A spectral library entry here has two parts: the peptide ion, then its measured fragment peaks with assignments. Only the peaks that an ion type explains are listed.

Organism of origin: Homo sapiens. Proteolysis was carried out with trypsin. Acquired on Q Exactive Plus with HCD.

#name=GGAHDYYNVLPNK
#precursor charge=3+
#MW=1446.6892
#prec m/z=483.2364
     peak_mz    Intensity          ion
     110.071         0.15   immonium H
     129.102         0.14       y1-H2O
     130.086         0.06       y1-NH3
     136.075         1.00   immonium Y
     147.112         0.11           y1
     212.103         0.09  PN internal
     250.118         0.07 YN-CO internal
     261.154         0.08           y2
     278.112         0.10  YN internal
     358.207         0.37           y3
     471.291         0.14           y4
     601.234         0.08           b6
     622.806         0.05   y10-H2O 2+
     764.298         0.07           b7
     878.343         0.10           b8
$$$$
Probability correct: 0.99

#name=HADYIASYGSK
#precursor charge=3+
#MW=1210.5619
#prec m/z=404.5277
     peak_mz    Intensity          ion
      84.081         0.11 immonium K-NH3
      86.097         1.00 immonium L/I
     110.071         0.19   immonium H
     129.102         0.21       y1-H2O
     130.086         0.06       y1-NH3
     136.075         0.19   immonium Y
     147.112         0.14           y1
     234.144         0.08           y2
     291.164         0.10           y3
     306.119         0.08       b3-H2O
     324.130         0.10           b3
     454.229         0.08           y4
     459.195         0.06           a4
     487.192         0.26           b4
     541.257         0.10           y5
     600.274         0.06           b5
     612.297         0.19           y6
$$$$
Probability correct: 0.99

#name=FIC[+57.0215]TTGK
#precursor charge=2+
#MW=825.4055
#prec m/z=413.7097
     peak_mz    Intensity          ion
      74.061         0.01   immonium T
      84.081         0.04 immonium K-NH3
      86.097         0.61 immonium L/I
     120.081         1.00   immonium F
     129.102         0.07       y1-H2O
     130.086         0.02       y1-NH3
     133.043         0.08 immonium C(cam)
     147.112         0.05           y1
     186.123         0.02       y2-H2O
     204.134         0.10           y2
     233.164         0.83           a2
     234.090         0.01 C[+57.0215]T-CO internal
     244.074         0.03 C[+57.0215]T-H2O internal
     261.159         0.08           b2
     262.085         0.05 C[+57.0215]T internal
     274.121         0.01 IC[+57.0215] internal
     283.632         0.02        y5 2+
     287.171         0.02       y3-H2O
     305.181         0.18           y3
     340.175         0.03        y6 2+
     345.122         0.05 C[+57.0215]TT-H2O internal
     363.130         0.02 C[+57.0215]TT internal
     388.219         0.01       y4-H2O
     406.229         0.11           y4
     420.155         0.02 C[+57.0215]TTG internal
     421.189         0.01           b3
     548.248         0.06       y5-H2O
     549.234         0.05       y5-NH3
     566.258         0.76           y5
     679.342         0.16           y6
$$$$
Probability correct: 0.99

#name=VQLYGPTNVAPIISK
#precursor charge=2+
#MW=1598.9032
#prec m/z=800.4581
     peak_mz    Intensity          ion
     136.075         0.08   immonium Y
     211.108         0.17       b2-NH3
     228.134         1.00           b2
     234.144         0.17           y2
     341.217         0.43           b3
     347.229         0.11           y3
     520.308         0.07       y10 2+
     557.364         0.47           y5
     628.401         0.25           y6
     727.471         0.06           y7
     841.517         0.05           y8
    1039.608         0.26          y10
    1096.631         0.58          y11
    1259.693         0.30          y12
    1372.771         0.18          y13
$$$$
Probability correct: 0.99

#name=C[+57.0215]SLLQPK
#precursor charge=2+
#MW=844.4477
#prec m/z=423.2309
     peak_mz    Intensity          ion
      70.066         0.95   immonium P
      84.045         0.18 immonium Q-NH3
      84.081         0.28 immonium K-NH3
      86.097         0.97 immonium L/I
     101.071         0.20   immonium Q
     129.102         0.47       y1-H2O
     130.086         0.14       y1-NH3
     133.043         0.61           a1
     147.113         0.30           y1
     220.075         0.34           a2
     226.155         0.14       y2-H2O
     230.059         0.11       b2-H2O
     244.165         1.00           y2
     248.069         0.25           b2
     343.143         0.23       b3-H2O
     354.213         0.14       y3-H2O
     355.198         0.18       y3-NH3
     361.154         0.18           b3
     372.225         0.12           y3
     414.227         0.15     p-H2O 2+
     485.308         0.39           y4
     598.392         0.38           y5
     685.422         0.36           y6
$$$$
Probability correct: 0.99